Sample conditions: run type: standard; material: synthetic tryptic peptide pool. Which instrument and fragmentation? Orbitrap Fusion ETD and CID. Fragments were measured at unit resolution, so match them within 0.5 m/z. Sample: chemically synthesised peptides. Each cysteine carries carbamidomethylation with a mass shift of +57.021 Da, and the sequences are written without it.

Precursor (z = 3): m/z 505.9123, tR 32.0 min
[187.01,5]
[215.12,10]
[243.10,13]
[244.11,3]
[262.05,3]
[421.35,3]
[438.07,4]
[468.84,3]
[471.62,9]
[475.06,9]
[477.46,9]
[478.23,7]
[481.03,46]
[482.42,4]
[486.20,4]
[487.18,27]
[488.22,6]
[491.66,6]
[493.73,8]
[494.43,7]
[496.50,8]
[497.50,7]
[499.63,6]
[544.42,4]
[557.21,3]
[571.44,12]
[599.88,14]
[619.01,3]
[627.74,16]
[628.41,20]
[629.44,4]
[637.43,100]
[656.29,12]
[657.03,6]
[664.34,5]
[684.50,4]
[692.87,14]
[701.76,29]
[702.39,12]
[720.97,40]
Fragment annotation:
- y2-H2O, 187.01
- a2, 215.12
- b2, 243.10
- y3, 262.05
- b12^3+, 481.03
- b9^2+, 571.44
- b10^2+, 627.74
- y11^2+, 637.43
- b11^2+, 656.29
- y12-H2O^2+, 692.87
- y12^2+, 701.76
- b12^2+, 720.97
First choice: IESYLHNHFIGEG (99%)
Mods: none; Mass error: -0.2 ppm; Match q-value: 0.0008; Precursor neutral mass: 1514.715 Da; Termini: one end was not made by the enzyme; Residues the ladder does not order: S3-F9